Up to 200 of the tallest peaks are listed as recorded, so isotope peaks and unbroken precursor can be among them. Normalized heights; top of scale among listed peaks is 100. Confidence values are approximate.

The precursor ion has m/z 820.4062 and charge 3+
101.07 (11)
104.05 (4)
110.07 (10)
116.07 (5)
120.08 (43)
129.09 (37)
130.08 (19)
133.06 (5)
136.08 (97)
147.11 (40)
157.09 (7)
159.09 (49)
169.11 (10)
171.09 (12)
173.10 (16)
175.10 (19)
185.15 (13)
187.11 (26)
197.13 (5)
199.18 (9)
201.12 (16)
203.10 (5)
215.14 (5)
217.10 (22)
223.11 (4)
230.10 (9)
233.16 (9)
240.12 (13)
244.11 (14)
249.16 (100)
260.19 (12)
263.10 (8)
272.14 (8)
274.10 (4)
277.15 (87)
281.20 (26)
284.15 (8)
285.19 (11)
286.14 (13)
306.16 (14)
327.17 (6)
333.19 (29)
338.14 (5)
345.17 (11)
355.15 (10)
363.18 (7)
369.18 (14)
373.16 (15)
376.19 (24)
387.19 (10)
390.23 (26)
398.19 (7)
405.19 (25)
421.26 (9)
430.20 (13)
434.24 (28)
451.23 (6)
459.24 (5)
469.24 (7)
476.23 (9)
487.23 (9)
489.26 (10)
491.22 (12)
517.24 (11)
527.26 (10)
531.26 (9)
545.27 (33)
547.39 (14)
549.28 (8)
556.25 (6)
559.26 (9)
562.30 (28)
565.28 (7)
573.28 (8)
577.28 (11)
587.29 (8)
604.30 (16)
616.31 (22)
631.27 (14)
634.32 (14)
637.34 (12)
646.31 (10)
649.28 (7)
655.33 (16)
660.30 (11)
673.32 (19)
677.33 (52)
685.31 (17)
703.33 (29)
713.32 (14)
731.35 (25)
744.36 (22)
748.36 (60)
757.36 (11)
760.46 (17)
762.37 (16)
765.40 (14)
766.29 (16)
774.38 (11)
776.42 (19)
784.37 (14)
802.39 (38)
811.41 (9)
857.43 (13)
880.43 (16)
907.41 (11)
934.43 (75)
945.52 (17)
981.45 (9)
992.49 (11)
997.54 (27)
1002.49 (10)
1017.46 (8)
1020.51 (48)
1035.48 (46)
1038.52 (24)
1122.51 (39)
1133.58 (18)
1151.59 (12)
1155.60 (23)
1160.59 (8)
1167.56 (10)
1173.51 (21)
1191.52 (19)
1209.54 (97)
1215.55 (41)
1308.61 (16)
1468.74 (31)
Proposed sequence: YLLFDLDGTLVSSTDAADQTWK
Chance of being right: 99%
Calculated mass: 2458.1904 Da
Intensity explained: 48%
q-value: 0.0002
Cleavage: one end was not made by the enzyme
Residues the ladder does not order: Y1-L2, F4-D7, G8-T9, D15-A16, W21-K22
Peaks accounted for:
ion	m/z
y2	333.19
y3	434.24
y4	562.30
y5	677.33
y6	748.36
y8	934.43
y9	1035.48
y10	1122.51
y11	1209.54
y12	1308.61
b2	277.15
b3	390.23
b7	880.43
b9	1038.52
b10	1151.59
y4-NH3	545.27
y5-NH3	660.30
y6-NH3	731.35
y9-H2O	1017.46
y11-H2O	1191.52
b5-H2O	634.32
b9-H2O	1020.51
b10-H2O	1133.58
a2	249.16
int. TL-H2O	197.13
int. TL	215.14
int. FD	263.10
int. LDG	286.14
int. LFD	376.19
int. LDGT	387.19
int. FDLD	491.22
immonium Q	101.07
immonium F	120.08
immonium Y	136.08
immonium W	159.09

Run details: For digestion, trypsin was used.